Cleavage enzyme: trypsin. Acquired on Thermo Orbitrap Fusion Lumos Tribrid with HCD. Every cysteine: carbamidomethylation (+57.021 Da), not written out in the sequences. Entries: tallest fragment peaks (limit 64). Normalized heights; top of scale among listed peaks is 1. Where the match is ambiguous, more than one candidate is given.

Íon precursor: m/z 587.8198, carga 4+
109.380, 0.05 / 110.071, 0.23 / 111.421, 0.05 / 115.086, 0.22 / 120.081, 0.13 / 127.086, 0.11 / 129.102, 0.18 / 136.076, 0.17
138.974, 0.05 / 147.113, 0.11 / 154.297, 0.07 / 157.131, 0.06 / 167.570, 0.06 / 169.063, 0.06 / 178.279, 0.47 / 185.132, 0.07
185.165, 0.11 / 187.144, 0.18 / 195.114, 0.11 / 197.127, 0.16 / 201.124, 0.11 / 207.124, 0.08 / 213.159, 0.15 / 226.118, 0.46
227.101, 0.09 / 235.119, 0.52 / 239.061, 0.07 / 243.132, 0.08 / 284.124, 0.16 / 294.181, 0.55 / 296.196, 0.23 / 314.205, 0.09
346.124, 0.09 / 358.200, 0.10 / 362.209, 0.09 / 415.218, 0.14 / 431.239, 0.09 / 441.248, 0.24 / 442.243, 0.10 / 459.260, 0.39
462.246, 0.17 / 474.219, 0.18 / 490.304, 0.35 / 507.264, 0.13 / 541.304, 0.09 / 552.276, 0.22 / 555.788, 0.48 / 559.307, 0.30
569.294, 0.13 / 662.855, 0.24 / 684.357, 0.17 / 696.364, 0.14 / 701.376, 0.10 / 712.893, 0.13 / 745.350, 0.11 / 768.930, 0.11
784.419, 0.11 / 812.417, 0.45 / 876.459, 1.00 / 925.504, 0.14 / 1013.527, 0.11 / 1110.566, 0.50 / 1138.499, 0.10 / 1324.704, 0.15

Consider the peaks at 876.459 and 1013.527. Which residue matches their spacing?
The peaks are 137.068 apart, matching histidine (H) with residue mass 137.059.

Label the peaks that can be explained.
mz,ion
110.071,imm(H)
243.132,y2-H2O
284.124,int. GPE
346.124,int. TDE
358.200,y3
415.218,y4
442.243,y12^3
462.246,int. HPNL
474.219,b4
507.264,y9^2
552.276,y5
555.788,y10^2
569.294,b5-H2O
662.855,y12^2
684.357,b6
768.930,y14^2
784.419,a7
812.417,b7
876.459,y8
925.504,b8
1013.527,y9
1110.566,y10
1324.704,y12

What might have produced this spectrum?
KTDELPQLVTLPHPNLHGPEI [99%]

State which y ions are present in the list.
y3, y4, y5, y8, y9, y10, y12 and y14.

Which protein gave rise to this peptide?
Fibronectin (FN1, P02751), residues 2081 to 2101.

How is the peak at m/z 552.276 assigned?
The peak at m/z 552.276 is assigned to y5, which represents the last 5 residues (HGPEI), charge 1+.